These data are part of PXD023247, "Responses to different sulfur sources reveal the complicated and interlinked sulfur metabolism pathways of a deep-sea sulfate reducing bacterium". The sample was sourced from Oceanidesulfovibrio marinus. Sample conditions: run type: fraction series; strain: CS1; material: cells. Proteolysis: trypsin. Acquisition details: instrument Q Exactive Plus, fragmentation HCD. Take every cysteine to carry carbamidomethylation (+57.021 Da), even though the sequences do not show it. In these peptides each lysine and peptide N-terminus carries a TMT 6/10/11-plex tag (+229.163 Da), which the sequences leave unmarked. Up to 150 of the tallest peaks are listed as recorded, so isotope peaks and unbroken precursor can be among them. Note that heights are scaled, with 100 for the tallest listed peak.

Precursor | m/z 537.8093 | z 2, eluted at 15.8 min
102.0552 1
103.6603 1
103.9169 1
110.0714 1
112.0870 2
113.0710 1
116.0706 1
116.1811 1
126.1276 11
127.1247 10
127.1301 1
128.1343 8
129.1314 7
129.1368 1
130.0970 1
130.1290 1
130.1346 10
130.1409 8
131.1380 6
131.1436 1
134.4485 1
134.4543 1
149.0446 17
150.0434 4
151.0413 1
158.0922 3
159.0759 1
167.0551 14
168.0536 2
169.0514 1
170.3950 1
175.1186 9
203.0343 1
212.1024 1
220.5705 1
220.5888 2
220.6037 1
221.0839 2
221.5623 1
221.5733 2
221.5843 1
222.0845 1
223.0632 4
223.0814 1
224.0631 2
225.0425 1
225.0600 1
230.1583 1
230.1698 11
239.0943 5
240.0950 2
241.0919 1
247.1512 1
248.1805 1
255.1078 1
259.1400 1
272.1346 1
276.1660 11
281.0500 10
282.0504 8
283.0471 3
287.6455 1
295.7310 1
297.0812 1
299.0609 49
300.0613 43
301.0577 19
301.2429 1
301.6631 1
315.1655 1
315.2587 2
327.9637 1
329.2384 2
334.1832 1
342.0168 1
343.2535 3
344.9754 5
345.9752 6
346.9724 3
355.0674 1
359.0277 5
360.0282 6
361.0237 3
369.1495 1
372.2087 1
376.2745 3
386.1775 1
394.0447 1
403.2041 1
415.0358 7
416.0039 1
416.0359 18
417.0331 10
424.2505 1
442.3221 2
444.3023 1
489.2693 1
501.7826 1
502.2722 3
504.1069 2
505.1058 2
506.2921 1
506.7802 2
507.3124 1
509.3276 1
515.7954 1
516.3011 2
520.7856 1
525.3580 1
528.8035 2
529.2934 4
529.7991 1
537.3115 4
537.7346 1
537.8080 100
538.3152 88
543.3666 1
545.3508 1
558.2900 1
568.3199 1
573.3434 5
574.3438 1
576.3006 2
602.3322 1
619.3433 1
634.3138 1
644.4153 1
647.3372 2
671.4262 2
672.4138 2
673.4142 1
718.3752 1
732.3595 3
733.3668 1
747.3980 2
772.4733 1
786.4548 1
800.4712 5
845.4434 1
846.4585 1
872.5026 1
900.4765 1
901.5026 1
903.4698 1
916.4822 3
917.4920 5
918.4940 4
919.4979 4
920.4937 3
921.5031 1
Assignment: LTEVNNR
Conf.: 90%
Not ruled out: none found
PTMs: only the fixed ones | Formula: C42[13C]4H80N13[15N]O15 | Calculated mass: 1073.6032 Da | Cleavages seen: 6 of 6 | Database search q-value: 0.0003 | Protein's organism: Oceanidesulfovibrio marinus | Order not fixed by the main ion series: none
Fragment assignments: 102.0552 (immonium E), 112.0870 (immonium R-NH3), 126.1276 (tag reporter), 127.1247 (tag reporter), 127.1301 (tag reporter), 128.1343 (tag reporter), 129.1314 (tag reporter), 129.1368 (tag reporter), 130.1290 (tag reporter), 130.1346 (tag reporter), 130.1409 (tag reporter), 131.1380 (tag reporter), 131.1436 (tag reporter), 158.0922 (y1-NH3), 175.1186 (y1), 230.1698 (whole tag), 272.1346 (y2-NH3), 315.2587 (a1), 343.2535 (b1), 386.1775 (y3-NH3), 403.2041 (y3), 444.3023 (b2), 502.2722 (y4), 528.8035 (p-H2O 2+), 529.2934 (p-NH3 2+), 529.7991 (p-NH3 2+ 13C), 537.8080 (p 2+), 545.3508 (a3), 573.3434 (b3), 574.3438 (b3 13C), 644.4153 (a4), 672.4138 (b4), 673.4142 (b4 13C), 732.3595 (y6), 733.3668 (y6 13C), 786.4548 (b5)
Likely interfering peptide: VITQETR (2+, m/z 538.32): 276.1660 (y2), 442.3221 (b2), 543.3666 (b3), 634.3138 (y5), 671.4262 (b4), 747.3980 (y6), 800.4712 (b5)